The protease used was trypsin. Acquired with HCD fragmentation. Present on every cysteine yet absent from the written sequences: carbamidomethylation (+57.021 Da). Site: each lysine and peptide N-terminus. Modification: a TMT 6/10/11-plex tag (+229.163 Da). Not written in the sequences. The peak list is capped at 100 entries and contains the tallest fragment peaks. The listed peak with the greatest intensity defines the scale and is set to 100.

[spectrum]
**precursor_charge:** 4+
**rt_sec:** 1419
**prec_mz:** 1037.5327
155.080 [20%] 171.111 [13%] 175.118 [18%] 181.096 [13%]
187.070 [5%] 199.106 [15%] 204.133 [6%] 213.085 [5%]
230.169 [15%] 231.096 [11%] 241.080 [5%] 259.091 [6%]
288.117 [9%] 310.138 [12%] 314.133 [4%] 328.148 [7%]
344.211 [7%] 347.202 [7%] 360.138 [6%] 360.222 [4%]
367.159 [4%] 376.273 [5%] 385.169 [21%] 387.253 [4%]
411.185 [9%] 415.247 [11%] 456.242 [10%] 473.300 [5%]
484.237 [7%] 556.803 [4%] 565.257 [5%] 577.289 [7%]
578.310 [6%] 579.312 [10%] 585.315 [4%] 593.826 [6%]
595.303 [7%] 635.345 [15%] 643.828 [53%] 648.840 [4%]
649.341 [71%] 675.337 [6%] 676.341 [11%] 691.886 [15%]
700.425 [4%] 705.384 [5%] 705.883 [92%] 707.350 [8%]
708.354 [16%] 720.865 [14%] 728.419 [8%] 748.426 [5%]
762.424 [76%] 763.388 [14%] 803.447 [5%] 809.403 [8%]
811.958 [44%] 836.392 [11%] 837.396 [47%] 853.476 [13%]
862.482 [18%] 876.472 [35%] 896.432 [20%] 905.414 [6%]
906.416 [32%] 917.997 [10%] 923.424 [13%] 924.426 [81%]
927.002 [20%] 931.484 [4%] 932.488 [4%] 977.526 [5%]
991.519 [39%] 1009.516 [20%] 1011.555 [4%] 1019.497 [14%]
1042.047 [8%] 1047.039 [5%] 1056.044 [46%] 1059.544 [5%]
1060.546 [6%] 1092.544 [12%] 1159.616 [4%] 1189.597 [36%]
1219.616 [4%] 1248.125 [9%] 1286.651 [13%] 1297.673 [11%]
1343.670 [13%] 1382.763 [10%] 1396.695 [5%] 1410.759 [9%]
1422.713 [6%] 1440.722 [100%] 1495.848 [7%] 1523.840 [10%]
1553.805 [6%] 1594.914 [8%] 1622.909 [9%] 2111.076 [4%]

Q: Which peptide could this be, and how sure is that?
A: SRPSAPWTGQIIVTEEEPTEGVIPGPPTDLSVTEATR 99%

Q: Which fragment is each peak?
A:
* 155.080 = PG internal
* 171.111 = PT-28 internal
* 175.118 = y(1)
* 181.096 = PT-18 internal
* 187.070 = EG internal
* 199.106 = PT internal
* 213.085 = TE-18 internal
* 230.169 = intact tag
* 231.096 = TE internal
* 241.080 = EE-18 internal
* 259.091 = EE internal
* 288.117 = TEG internal
* 310.138 = EPT-18 internal
* 314.133 = PTD internal
* 328.148 = EPT internal
* 347.202 = y(3)
* 360.138 = TEE internal
* 385.169 = PTEG internal
* 411.185 = PPTD internal
* 473.300 = b(2)
* 484.237 = PTEGV internal
* 556.803 = b(8)^2
* 565.257 = PGPPTD internal
* 577.289 = y(5)
* 585.315 = b(9)^2
* 595.303 = y(11)^2
* 643.828 = y(12)^2
* 649.341 = b(10)^2
* 700.425 = a(5)
* 705.883 = b(11)^2
* 720.865 = y(14)^2
* 728.419 = b(5)
* 762.424 = b(12)^2
* 763.388 = y(7)
* 803.447 = b(13)-17^2
* 811.958 = b(13)^2
* 853.476 = b(14)-18^2
* 862.482 = b(14)^2
* 876.472 = y(8)
* 917.997 = b(15)-18^2
* 927.002 = b(15)^2
* 991.519 = b(16)^2
* 1011.555 = b(7)
* 1047.039 = b(17)-18^2
* 1056.044 = b(17)^2
* 1092.544 = y(10)
* 1189.597 = y(11)
* 1219.616 = b(20)^2
* 1248.125 = b(21)^2
* 1286.651 = y(12)
* 1297.673 = b(10)
* 1343.670 = y(13)
* 1382.763 = a(11)
* 1410.759 = b(11)
* 1422.713 = y(14)-18
* 1440.722 = y(14)
* 1495.848 = a(12)
* 1523.840 = b(12)
* 1553.805 = y(15)
* 1594.914 = a(13)
* 1622.909 = b(13)
* 2111.076 = b(17)

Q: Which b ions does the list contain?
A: b2, b5, b7, b8, b9, b10, b11, b12, b13, b14, b15, b16, b17, b20 and b21.